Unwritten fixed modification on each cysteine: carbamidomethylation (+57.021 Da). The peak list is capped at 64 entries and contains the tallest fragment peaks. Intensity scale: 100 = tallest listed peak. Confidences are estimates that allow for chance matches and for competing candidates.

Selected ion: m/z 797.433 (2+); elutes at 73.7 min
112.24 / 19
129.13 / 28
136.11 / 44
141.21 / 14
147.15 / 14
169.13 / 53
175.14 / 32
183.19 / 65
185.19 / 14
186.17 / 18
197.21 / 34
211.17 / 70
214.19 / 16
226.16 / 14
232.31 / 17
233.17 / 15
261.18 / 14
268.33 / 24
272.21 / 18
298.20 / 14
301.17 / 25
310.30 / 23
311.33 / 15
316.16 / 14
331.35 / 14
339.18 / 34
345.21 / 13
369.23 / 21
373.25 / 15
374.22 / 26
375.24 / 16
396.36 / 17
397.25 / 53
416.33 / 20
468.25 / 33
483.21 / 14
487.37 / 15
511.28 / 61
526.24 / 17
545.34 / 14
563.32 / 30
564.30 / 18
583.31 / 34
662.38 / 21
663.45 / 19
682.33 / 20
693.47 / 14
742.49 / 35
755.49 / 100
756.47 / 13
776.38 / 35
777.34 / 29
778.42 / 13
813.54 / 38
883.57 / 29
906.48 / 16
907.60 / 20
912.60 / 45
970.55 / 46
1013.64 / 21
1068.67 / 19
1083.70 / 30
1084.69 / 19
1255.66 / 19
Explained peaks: {"y1 +R": 175.14, "y2 +P": 272.21, "y3 +T": 373.25, "y9": 1013.64, "b1 +(-17.03)-Q": 112.24, "b2 +G": 169.13, "b3 +E": 298.20, "b4 +V": 397.25, "b5 +A": 468.25, "y8-NH3": 883.57, "b6-H2O": 563.32, "b9-NH3": 906.48, "a2": 141.21, "a4": 369.23}
Leading candidate: (-17.03)-QGEVAILQTQGLTPR, confident, 99%
Mods: cyclisation to pyroglutamate on the N-terminus | Theoretical neutral mass: 1592.8522 Da | Matched intensity: 22% | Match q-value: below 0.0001

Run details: The biological source of the sample is Salmonella phage SPN3US. The protease used was trypsin. Acquired on Orbitrap Fusion Lumos. MS2 resolution: low (0.5 m/z tolerance).